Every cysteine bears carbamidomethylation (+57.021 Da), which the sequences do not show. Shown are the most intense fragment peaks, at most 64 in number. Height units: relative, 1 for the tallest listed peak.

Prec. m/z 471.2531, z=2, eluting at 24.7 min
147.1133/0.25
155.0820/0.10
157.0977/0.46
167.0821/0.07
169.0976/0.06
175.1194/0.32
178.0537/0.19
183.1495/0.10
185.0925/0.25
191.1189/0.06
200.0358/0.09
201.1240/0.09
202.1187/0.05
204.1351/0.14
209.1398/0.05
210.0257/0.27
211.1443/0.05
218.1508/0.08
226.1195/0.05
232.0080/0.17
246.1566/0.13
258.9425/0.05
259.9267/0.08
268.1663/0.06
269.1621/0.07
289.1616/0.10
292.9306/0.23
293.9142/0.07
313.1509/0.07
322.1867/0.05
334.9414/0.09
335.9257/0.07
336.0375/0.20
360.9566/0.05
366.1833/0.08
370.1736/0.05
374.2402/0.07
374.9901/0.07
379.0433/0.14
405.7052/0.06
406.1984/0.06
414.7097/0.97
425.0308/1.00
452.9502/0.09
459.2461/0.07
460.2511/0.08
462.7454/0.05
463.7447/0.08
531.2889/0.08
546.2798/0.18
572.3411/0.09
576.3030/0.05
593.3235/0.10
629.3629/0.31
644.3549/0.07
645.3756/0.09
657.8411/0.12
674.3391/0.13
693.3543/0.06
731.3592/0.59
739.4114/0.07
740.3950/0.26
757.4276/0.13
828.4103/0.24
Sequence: LPGQSHFR (secure)
Theoretical neutral mass: 940.4879 Da
Mass error: +4.0 ppm
Explained intensity: 31%
Backbone bonds with an ion: 7 of 7
Protein match: NADH:ubiquinone reductase (non-electrogenic) (CHLRE_19g750547v5, A0A2K3CNE3)
Species: Chlamydomonas reinhardtii
Measured neutral mass: 940.492 Da
Order not fixed by the main ion series: none
What each peak is: y1 175.12; a2 183.15; b2 211.14; b3 268.17; y2 322.19; y6++ 366.18; int. PGQS 370.17; y7-H2O++ 405.71; y7-NH3++ 406.20; y7++ 414.71; y3 459.25; y4 546.28; y5 674.34; y6 731.36; y7 828.41

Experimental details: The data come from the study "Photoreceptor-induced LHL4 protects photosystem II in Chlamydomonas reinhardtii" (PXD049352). Organism(s): Chlamydomonas reinhardtii. The digestion used trypsin. Instrument of acquisition: Orbitrap Exploris 480.